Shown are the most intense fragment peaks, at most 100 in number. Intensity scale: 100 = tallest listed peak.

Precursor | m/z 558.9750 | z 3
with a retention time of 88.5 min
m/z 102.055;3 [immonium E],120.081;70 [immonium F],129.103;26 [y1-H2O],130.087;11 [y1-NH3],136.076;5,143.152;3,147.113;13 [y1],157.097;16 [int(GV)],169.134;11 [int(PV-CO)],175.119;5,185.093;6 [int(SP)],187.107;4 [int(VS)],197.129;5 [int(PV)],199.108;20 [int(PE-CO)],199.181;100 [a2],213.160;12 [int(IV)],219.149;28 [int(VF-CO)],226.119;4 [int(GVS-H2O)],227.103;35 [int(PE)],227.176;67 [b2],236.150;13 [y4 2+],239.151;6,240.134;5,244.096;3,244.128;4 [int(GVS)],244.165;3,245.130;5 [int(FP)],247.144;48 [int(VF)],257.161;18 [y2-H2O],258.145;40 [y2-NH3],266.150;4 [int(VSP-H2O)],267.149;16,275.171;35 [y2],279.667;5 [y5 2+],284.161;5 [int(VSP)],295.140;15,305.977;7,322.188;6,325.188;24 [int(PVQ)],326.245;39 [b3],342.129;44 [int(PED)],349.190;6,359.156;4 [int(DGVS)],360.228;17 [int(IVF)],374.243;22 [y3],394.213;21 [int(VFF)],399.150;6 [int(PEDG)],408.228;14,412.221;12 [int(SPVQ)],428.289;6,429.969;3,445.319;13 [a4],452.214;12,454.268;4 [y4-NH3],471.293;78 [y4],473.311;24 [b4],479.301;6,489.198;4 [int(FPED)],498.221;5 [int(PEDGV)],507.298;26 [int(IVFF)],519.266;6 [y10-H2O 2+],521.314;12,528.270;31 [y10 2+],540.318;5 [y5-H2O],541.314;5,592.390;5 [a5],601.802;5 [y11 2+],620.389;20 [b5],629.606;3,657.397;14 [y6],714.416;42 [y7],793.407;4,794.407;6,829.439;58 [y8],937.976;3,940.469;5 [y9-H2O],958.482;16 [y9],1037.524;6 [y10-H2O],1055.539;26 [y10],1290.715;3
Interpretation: IIVFFPEDGVSPVQK (0.99)
Modified residues: none; Formula: C80H123N17O22; Theoretical neutral mass: 1673.9029 Da; Bond coverage: 13 of 14; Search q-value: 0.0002; Source protein: Threonine synthase (thrC, Q185Q9); Taxon: Clostridioides difficile

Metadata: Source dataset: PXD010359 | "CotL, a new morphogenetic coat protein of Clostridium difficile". The sample material stems from Clostridioides difficile 630. Experimental condition: strain: 630; material: spores; extract: total spore proteins, urea 8 M. Digestion: trypsin. Precursors were fragmented using HCD; instrument: Q Exactive HF.